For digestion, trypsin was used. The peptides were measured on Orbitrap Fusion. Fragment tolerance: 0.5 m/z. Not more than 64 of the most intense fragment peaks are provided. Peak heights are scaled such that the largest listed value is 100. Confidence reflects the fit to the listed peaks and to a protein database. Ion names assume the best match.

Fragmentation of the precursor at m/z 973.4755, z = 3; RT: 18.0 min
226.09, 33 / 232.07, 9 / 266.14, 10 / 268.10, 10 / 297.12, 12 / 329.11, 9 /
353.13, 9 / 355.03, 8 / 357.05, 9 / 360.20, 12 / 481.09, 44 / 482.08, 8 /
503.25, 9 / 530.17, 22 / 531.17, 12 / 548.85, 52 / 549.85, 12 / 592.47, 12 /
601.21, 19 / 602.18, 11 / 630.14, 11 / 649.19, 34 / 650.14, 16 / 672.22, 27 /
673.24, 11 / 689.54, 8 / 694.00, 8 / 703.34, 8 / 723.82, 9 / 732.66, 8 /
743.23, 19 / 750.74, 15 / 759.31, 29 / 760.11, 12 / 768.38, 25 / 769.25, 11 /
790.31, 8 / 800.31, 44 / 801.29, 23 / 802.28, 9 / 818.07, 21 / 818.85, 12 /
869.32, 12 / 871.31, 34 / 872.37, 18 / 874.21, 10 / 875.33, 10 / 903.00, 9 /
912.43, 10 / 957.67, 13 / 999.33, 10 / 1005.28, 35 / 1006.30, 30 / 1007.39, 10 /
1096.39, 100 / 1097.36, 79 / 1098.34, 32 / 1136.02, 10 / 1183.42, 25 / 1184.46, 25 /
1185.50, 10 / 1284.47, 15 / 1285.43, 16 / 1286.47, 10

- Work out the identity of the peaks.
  [(232.07, "y2"), (353.13, "b3"), (360.20, "y3"), (481.09, "b4"), (482.08, "b4 iso1"), (503.25, "b10(2+)"), (530.17, "y5"), (548.85, "y12(2+)"), (601.21, "y6"), (649.19, "b6"), (650.14, "b6 iso1"), (672.22, "y7"), (673.24, "y7 iso1"), (689.54, "b14(2+)"), (723.82, "b15-18(2+)"), (732.66, "b15(2+)"), (743.23, "y8"), (759.31, "b16-18(2+)"), (768.38, "b16(2+)"), (800.31, "y9"), (801.29, "y9 iso1"), (818.07, "b17(2+)"), (871.31, "y10"), (872.37, "y10 iso1"), (874.21, "b9"), (903.00, "b19-18(2+)"), (957.67, "y21(2+)"), (999.33, "y11"), (1005.28, "b10"), (1096.39, "y12"), (1097.36, "y12 iso1"), (1183.42, "y13"), (1284.47, "y14")]

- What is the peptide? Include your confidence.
  SQHQPAPGAMPSTSSAVTSPQAGAAAGLQGR
Confidence: 99%

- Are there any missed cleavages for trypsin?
  Zero missed sites.

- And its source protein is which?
  Nuclear RNA export factor 1 (sbr, Q9U1H9, Drosophila melanogaster), residues 543 to 573.

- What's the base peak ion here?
  Ion: y12. m/z: 1096.39. Corresponds to the last 12 residues (PQAGAAAGLQGR), charge 1+.

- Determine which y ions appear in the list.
  y2, y3, y5, y6, y7, y8, y9, y10, y11, y12, y13, y14 and y21.